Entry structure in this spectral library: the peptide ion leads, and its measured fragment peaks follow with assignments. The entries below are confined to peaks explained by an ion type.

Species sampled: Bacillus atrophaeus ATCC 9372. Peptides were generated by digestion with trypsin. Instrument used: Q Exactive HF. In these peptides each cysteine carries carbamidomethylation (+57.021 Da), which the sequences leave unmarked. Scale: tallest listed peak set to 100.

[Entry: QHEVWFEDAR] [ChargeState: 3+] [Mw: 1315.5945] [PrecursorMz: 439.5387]
# mz, height [%], Ion
101.071, 7, a1
102.055, 7, imm. E
110.072, 8, imm. H
120.081, 90, imm. F
158.092, 11, y1-NH3
159.091, 55, imm. W
175.119, 24, y1
246.156, 100, y2
248.115, 16, b2-H2O
249.096, 15, b2-NH3
266.124, 9, b2
361.182, 35, y3
377.155, 9, b3-H2O
378.140, 31, b3-NH3
395.167, 17, b3
472.214, 9, y4-H2O
476.224, 17, b4-H2O
477.210, 23, b4-NH3
490.225, 46, y4
494.232, 16, b4
637.293, 46, y5
680.315, 11, b5
$$$$
Confidence: 0.99

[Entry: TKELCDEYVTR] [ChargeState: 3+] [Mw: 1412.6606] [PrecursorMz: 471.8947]
# mz, height [%], Ion
102.055, 21, imm. E
133.043, 24, imm. C(cam)
136.075, 100, imm. Y
175.119, 48, y1
230.149, 14, b2
259.140, 17, y2-NH3
276.166, 62, y2
375.235, 87, y3
538.297, 100, y4
649.327, 19, y5-H2O
667.341, 25, y5
719.333, 47, a6
747.325, 16, b6
782.364, 25, y6
876.371, 14, b7
$$$$
Confidence: 0.99